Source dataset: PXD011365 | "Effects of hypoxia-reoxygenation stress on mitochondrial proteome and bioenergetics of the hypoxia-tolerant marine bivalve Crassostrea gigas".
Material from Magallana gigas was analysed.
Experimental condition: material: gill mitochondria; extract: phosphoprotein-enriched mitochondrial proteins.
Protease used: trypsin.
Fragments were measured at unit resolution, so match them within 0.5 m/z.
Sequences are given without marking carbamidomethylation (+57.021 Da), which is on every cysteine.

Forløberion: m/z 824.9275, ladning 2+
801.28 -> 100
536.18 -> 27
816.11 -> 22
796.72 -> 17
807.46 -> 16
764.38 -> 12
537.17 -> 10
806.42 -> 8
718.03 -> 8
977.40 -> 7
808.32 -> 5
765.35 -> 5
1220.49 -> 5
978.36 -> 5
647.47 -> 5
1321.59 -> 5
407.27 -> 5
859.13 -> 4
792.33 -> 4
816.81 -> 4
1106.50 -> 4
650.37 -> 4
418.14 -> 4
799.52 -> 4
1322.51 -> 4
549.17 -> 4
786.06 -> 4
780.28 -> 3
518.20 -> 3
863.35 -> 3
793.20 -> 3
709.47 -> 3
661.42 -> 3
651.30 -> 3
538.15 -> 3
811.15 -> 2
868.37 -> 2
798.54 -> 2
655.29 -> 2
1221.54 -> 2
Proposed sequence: LTITNENVNTSDVTK
Confidence: 0.90
PTMs: none
Molecular formula: C68H117N19O28
Mass error: +5.4 ppm
Backbone bonds with an ion: 9 of 14
Precursor neutral mass: 1647.840 Da
Residues whose order the peaks leave open: L1-T2, S11-K15
Labelled peaks: {"y5": 549.17, "y6 +T": 650.37, "y7 +N": 764.38, "y8 +V": 863.35, "y9 +N": 977.40, "y10 +E": 1106.50, "y11 +N": 1220.49, "y12 +T": 1321.59, "y12^2+": 661.42, "y13^2+ +I": 718.03, "b6-NH3": 655.29, "b8-NH3": 868.37, "p-H2O^2+": 816.11, "y7 M+1": 765.35, "y9 M+1": 978.36, "y11 M+1": 1221.54, "y12 M+1": 1322.51}